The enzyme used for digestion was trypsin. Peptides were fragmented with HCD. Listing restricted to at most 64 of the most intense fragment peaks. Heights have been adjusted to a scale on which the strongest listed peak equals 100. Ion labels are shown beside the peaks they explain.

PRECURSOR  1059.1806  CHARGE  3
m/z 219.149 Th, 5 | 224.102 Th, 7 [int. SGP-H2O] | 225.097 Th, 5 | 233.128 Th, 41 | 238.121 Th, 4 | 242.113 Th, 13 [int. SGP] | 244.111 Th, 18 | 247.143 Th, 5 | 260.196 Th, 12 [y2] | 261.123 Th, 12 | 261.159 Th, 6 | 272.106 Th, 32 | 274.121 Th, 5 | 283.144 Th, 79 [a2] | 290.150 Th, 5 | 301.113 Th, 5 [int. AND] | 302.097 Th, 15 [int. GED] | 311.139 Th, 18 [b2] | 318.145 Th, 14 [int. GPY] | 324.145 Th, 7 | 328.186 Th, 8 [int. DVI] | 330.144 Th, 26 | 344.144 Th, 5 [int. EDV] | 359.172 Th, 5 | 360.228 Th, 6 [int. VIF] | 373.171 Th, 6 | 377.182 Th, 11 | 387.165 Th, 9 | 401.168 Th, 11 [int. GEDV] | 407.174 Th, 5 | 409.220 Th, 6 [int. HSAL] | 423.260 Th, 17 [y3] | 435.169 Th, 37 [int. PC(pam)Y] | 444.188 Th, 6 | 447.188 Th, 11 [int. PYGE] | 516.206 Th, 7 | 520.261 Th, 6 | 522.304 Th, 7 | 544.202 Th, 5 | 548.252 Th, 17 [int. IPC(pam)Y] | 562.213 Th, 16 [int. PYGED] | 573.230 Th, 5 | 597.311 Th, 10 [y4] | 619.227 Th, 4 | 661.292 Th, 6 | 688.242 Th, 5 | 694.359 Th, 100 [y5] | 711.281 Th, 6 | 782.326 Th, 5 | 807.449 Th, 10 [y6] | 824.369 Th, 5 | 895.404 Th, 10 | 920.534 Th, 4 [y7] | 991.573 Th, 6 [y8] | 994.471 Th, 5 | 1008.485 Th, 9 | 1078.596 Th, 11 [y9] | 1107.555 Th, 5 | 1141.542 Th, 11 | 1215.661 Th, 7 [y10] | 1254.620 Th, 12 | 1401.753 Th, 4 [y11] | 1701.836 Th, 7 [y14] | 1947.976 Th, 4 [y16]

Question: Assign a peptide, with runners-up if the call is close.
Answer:
1) YFSGPYGEDVIFVANDWHSALIPC(pam)YLK 0.90

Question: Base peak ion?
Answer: The peak at m/z 694.359 is y5: the last 5 residues (PCYLK), charge 1+.

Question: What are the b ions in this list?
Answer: b2.